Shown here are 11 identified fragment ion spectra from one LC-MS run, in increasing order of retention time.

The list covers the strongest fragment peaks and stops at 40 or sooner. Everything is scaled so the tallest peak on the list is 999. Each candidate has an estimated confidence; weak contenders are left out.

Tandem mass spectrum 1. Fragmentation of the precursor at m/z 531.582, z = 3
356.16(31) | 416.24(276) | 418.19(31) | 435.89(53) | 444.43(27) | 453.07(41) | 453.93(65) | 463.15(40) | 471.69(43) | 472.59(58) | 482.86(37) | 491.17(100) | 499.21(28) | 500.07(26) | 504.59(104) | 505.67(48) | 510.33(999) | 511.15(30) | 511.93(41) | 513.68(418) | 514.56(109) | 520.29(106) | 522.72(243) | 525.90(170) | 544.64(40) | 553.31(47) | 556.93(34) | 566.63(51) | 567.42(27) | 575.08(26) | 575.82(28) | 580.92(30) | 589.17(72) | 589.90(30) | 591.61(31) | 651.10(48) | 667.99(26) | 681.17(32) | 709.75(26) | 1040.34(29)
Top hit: (+229.16)-YEENM(+15.99)QHPGSR - almost certain
Ions assigned:
| m/z | ion |
|---|---|
| 416.24 | y4 |
| 471.69 | y8++ |
| 525.90 | parent-H2O+++ |
| 553.31 | y5 |
| 1040.34 | b6 |

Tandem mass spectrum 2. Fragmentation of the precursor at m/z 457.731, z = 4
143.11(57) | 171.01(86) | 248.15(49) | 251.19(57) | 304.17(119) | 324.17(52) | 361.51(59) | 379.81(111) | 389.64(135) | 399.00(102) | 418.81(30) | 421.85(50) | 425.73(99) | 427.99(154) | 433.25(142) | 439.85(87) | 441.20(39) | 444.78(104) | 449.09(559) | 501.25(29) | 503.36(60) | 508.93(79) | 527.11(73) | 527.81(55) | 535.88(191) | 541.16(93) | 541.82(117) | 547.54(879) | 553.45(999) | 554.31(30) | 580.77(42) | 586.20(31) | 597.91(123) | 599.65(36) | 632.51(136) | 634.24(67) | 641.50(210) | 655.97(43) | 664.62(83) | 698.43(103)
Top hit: (+229.16)-AVTEQGHELSNEER - almost certain
Ions assigned:
| m/z | ion |
|---|---|
| 304.17 | y2 |
| 433.25 | y3 |
| 501.25 | b3 |
| 535.88 | y9++ |
| 541.16 | b8++ |
| 547.54 | y4 |
| 597.91 | b9++ |
| 632.51 | b10-H2O++ |
| 634.24 | y5 |
| 641.50 | b10++ |
| 664.62 | y11++ |
| 698.43 | b11++ |

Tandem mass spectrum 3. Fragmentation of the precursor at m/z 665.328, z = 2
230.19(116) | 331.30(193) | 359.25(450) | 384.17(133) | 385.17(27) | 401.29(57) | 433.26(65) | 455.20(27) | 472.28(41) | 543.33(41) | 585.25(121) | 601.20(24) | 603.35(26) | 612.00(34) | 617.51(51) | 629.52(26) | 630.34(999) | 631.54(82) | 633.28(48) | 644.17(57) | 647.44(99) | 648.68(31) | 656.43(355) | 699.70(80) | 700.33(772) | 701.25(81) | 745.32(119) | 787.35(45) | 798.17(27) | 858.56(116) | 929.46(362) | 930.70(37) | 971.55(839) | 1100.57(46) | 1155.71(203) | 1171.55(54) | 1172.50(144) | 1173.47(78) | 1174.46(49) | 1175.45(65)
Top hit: (+229.16)-EPEDSAAPER - almost certain
Ions assigned:
| m/z | ion |
|---|---|
| 331.30 | a1 |
| 359.25 | b1 |
| 384.17 | y3-NH3 |
| 385.17 | y3-NH3 isotope |
| 401.29 | y3 |
| 455.20 | y4-NH3 |
| 472.28 | y4 |
| 543.33 | y5 |
| 585.25 | b3 |
| 630.34 | y6 |
| 656.43 | parent-H2O++ |
| 700.33 | b4 |
| 701.25 | b4 isotope |
| 745.32 | y7 |
| 787.35 | b5 |
| 858.56 | b6 |
| 929.46 | b7 |
| 971.55 | y9 |
| 1155.71 | b9 |

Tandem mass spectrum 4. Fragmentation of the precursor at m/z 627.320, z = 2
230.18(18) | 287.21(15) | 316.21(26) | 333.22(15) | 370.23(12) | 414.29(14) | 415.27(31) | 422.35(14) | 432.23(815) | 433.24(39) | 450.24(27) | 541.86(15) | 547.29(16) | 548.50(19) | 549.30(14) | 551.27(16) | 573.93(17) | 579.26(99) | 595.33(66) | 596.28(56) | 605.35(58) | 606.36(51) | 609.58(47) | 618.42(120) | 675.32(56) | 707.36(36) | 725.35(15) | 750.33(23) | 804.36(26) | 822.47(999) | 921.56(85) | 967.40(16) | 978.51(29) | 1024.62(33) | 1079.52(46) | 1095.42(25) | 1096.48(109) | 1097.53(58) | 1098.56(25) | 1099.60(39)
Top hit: (+229.16)-GYEQDVGTR - almost certain
Ions assigned:
| m/z | ion |
|---|---|
| 287.21 | b1 |
| 316.21 | y3-NH3 |
| 333.22 | y3 |
| 415.27 | y4-NH3 |
| 432.23 | y4 |
| 450.24 | b2 |
| 551.27 | a3 |
| 579.26 | b3 |
| 618.42 | parent-H2O++ |
| 675.32 | y6 |
| 707.36 | b4 |
| 822.47 | b5 |
| 921.56 | b6 |
| 978.51 | b7 |
| 1079.52 | b8 |

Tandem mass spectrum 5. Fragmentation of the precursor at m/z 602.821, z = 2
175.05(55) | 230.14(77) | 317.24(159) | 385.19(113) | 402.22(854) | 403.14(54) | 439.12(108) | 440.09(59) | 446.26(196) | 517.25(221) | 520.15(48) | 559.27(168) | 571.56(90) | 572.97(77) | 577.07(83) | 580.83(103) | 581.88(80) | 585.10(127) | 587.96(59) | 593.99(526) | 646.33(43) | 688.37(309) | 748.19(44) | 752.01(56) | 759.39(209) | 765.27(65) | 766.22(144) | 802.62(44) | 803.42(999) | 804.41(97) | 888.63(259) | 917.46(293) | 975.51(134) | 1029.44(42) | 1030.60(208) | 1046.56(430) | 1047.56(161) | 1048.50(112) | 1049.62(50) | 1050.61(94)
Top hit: (+229.16)-SELEDNIR - almost certain
Ions assigned:
| m/z | ion |
|---|---|
| 175.05 | y1 |
| 317.24 | b1 |
| 385.19 | y3-NH3 |
| 402.22 | y3 |
| 403.14 | y3 isotope |
| 446.26 | b2 |
| 517.25 | y4 |
| 559.27 | b3 |
| 593.99 | parent-H2O++ |
| 646.33 | y5 |
| 688.37 | b4 |
| 759.39 | y6 |
| 803.42 | b5 |
| 804.41 | b5 isotope |
| 888.63 | y7 |
| 917.46 | b6 |
| 1030.60 | b7 |

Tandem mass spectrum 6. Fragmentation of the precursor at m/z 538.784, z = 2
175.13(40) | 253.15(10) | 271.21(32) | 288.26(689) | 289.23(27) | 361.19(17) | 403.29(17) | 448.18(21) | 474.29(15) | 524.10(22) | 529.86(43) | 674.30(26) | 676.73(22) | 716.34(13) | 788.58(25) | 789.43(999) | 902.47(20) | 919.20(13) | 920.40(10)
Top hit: (+229.16)-MSPEDIR - almost certain
Ions assigned:
| m/z | ion |
|---|---|
| 175.13 | y1 |
| 271.21 | y2-NH3 |
| 288.26 | y2 |
| 361.19 | b1 |
| 403.29 | y3 |
| 448.18 | b2 |
| 529.86 | parent-H2O++ |
| 674.30 | b4 |
| 789.43 | b5 |
| 902.47 | b6 |

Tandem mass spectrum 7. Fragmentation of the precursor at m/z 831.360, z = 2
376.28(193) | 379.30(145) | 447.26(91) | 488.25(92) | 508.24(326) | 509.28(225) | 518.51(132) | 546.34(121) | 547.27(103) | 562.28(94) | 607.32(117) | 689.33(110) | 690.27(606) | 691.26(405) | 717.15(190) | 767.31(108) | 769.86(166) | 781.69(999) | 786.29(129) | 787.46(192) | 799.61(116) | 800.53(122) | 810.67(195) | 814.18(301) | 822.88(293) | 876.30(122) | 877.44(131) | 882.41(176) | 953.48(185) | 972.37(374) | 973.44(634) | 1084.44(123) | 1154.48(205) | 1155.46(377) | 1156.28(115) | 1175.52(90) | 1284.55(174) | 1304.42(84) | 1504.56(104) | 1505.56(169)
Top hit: (+229.16)-EESDGEYDEFGR - highly likely
Ions assigned:
| m/z | ion |
|---|---|
| 379.30 | y3 |
| 488.25 | b2 |
| 508.24 | y4 |
| 690.27 | b4 |
| 786.29 | y6 |
| 876.30 | b6 |
| 972.37 | y8 |
| 1154.48 | b8 |

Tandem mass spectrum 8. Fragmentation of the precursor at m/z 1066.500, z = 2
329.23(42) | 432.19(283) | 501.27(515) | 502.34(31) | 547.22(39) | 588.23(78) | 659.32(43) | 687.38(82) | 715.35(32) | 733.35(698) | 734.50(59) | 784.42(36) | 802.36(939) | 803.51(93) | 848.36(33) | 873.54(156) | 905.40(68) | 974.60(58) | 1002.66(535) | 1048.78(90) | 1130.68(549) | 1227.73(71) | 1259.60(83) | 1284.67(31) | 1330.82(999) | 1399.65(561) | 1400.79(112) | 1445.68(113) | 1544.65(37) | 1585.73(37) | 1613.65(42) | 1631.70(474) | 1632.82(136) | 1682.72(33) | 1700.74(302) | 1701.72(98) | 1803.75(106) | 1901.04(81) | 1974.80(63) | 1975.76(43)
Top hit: (+229.16)-VGDSVDAEGPAGDSVDAEGR - almost certain
Ions assigned:
| m/z | ion |
|---|---|
| 329.23 | b1 |
| 432.19 | y4 |
| 501.27 | b3 |
| 502.34 | b3 isotope |
| 547.22 | y5 |
| 588.23 | b4 |
| 659.32 | a5 |
| 687.38 | b5 |
| 715.35 | y7-H2O |
| 733.35 | y7 |
| 734.50 | y7 isotope |
| 784.42 | b6-H2O |
| 802.36 | b6 |
| 803.51 | b6 isotope |
| 848.36 | y8 |
| 873.54 | b7 |
| 905.40 | y9 |
| 974.60 | a8 |
| 1002.66 | b8 |
| 1130.68 | y12 |
| 1227.73 | b11 |
| 1259.60 | y13 |
| 1284.67 | b12 |
| 1330.82 | y14 |
| 1399.65 | b13 |
| 1400.79 | b13 isotope |
| 1445.68 | y15 |
| 1544.65 | y16 |
| 1585.73 | b15 |
| 1613.65 | y17-H2O |
| 1631.70 | y17 |
| 1632.82 | y17 isotope |
| 1682.72 | b16-H2O |
| 1700.74 | b16 |
| 1701.72 | b16 isotope |
| 1803.75 | y19 |
| 1901.04 | b18 |

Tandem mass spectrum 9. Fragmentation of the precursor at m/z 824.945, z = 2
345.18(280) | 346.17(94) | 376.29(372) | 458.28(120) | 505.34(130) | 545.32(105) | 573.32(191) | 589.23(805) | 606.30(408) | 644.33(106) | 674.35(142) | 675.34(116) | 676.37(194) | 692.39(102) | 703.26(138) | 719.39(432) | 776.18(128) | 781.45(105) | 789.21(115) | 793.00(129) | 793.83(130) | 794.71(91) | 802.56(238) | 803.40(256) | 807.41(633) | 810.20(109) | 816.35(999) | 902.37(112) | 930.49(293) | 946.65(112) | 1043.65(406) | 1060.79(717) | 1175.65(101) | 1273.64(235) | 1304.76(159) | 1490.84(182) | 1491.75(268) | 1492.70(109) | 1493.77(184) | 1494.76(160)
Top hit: (+229.16)-DEDNNLLTEK(+229.16) - almost certain
Ions assigned:
| m/z | ion |
|---|---|
| 345.18 | b1 |
| 376.29 | y1 |
| 505.34 | y2 |
| 589.23 | b3 |
| 606.30 | y3 |
| 703.26 | b4 |
| 719.39 | y4 |
| 816.35 | parent-H2O++ |
| 930.49 | b6 |
| 946.65 | y6 |
| 1043.65 | b7 |
| 1060.79 | y7 |
| 1175.65 | y8 |
| 1273.64 | b9 |
| 1304.76 | y9 |

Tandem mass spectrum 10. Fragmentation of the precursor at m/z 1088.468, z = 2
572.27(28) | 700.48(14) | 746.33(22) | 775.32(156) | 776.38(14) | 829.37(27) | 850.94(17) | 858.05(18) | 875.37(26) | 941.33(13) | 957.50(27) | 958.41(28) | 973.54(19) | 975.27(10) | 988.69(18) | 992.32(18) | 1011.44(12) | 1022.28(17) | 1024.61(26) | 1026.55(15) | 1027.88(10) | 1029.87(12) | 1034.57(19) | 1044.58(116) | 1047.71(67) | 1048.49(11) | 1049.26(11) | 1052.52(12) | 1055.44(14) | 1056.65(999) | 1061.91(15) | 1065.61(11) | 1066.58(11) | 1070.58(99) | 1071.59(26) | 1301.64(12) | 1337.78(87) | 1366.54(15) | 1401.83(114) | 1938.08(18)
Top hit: (+229.16)-EQC(+57.02)VEM(+15.99)YTDGQWNDR - highly likely
Ions assigned:
| m/z | ion |
|---|---|
| 572.27 | y4-H2O |
| 746.33 | b4 |
| 775.32 | y6 |
| 776.38 | y6 isotope |
| 875.37 | b5 |

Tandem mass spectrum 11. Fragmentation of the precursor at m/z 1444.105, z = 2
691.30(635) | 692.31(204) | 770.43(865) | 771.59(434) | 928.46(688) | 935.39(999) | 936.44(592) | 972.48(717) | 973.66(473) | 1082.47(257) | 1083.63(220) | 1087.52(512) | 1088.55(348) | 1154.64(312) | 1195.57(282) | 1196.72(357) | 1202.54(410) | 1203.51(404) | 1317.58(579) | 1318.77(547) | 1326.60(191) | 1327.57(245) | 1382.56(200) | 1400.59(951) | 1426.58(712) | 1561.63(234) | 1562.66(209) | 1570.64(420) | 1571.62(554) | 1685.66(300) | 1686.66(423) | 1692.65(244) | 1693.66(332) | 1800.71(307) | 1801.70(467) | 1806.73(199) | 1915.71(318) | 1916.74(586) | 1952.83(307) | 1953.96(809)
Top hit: (+229.16)-DSGSDEDFLMEDDDDSDYGSSK(+229.16) - highly likely
Ions assigned:
| m/z | ion |
|---|---|
| 691.30 | b5 |
| 692.31 | b5 isotope |
| 770.43 | y5 |
| 771.59 | y5 isotope |
| 935.39 | b7 |
| 936.44 | b7 isotope |
| 972.48 | y7 |
| 973.66 | y7 isotope |
| 1082.47 | b8 |
| 1083.63 | b8 isotope |
| 1087.52 | y8 |
| 1088.55 | y8 isotope |
| 1195.57 | b9 |
| 1202.54 | y9 |
| 1317.58 | y10 |
| 1318.77 | y10 isotope |
| 1326.60 | b10 |
| 1561.63 | y12 |
| 1562.66 | y12 isotope |
| 1570.64 | b12 |
| 1685.66 | b13 |
| 1692.65 | y13 |
| 1800.71 | b14 |
| 1915.71 | b15 |
| 1952.83 | y15 |

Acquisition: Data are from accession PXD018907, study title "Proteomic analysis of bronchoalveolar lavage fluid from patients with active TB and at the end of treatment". The sample was taken from Homo sapiens. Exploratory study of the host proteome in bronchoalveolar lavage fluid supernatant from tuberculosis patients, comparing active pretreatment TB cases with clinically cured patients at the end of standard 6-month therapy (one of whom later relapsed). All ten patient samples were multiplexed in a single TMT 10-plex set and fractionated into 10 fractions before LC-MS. Experimental condition: material: bronchoalveolar lavage fluid supernatant; mixed groups: active TB pretreatment and end of treatment in one TMT set; extract: albumin and IgG depleted, C18 StageTip fractionated peptides; fraction: fraction 1. Peptides were produced with trypsin as the protease. Data were collected with CID fragmentation on Orbitrap Fusion Lumos. Fragment masses are of low resolution, good to about 0.5 m/z.